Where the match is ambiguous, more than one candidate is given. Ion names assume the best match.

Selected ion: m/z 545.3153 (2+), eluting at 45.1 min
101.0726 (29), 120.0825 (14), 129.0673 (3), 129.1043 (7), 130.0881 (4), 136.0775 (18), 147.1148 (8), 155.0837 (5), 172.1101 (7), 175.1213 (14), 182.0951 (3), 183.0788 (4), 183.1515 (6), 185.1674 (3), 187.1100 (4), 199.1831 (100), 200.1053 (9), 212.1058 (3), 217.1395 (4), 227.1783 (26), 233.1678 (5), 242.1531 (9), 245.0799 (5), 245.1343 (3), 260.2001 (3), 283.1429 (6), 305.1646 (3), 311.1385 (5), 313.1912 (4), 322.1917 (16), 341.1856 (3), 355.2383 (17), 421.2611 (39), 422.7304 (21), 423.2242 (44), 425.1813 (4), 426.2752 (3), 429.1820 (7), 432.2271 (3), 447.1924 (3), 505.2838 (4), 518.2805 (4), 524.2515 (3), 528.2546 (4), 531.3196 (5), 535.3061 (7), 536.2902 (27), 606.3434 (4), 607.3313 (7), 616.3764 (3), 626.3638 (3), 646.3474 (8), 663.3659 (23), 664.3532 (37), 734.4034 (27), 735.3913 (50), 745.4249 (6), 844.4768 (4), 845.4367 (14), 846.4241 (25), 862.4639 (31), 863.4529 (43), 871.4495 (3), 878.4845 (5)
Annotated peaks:
m/z 101.0726: imm Q
m/z 120.0825: imm F
m/z 129.0673: int AG
m/z 172.1101: int QA-CO
m/z 175.1213: y1
m/z 199.1831: a2
m/z 200.1053: int QA
m/z 227.1783: b2
m/z 242.1531: int IQ
m/z 305.1646: y2-NH3
m/z 313.1912: int IQA
m/z 322.1917: y2
m/z 355.2383: b3
m/z 421.2611: y3
m/z 426.2752: b4
m/z 432.2271: y8++
m/z 518.2805: y4-H2O
m/z 536.2902: y4
m/z 607.3313: y5
m/z 664.3532: y6
m/z 735.3913: y7
m/z 846.4241: y8-NH3
m/z 863.4529: y8
Sequences that fit:
  LIQAGAN[+0.9840]VFR (confidence 98%)
Theoretical neutral mass: 1088.5978 Da | Mass error: +16.7 ppm | Matched intensity: 60% | From protein: Pyruvate kinase (pyk, A0AB35G0F5) | Location: 23-32 | Taxon: Leuconostoc gelidum | Measured neutral mass: 1088.616 Da | Order not shown by the fragments: none

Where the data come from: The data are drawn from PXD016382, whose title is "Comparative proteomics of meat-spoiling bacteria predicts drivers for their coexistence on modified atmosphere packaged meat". Experimental condition: material: bacterial cells; medium: meat simulation medium; time: exponential growth phase. The peptides come from proteins digested with trypsin. Acquisition: HCD on Q Exactive HF-X.